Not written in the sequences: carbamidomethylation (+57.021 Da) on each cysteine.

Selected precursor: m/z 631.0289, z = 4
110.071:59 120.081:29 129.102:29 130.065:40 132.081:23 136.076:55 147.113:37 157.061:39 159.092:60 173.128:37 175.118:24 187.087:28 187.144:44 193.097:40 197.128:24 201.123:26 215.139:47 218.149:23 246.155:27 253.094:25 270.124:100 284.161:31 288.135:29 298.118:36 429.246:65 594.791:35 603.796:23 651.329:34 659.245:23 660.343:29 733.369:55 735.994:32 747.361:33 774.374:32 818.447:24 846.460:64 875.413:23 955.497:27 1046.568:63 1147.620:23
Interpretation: EWGYADHN[+0.9840]GPDHWHELFPNAK
Estimated probability: 0.75
Alternatives: another sequence or form - 0.25
Neutral mass: 2520.086 Da
Fragment annotation: y1+ 147.113, y2+ 218.149, y4+ 429.246, y7+ 818.447, y8+ 955.497, y13++ 774.374, y19+++ 735.994, y1-H2O+ 129.102, y2-NH3+ 201.123, b2-H2O+ 298.118, a2+ 288.135, imm H 110.071, imm F 120.081, imm Y 136.076, imm W 159.092

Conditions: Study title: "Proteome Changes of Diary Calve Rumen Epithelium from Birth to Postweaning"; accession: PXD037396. Organism: Bos taurus. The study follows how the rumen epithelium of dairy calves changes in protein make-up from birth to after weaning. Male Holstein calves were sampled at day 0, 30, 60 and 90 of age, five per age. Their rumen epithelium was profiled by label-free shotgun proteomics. Digestion enzyme: trypsin. The instrument in this experiment was Q Exactive HF; ions were fragmented by HCD.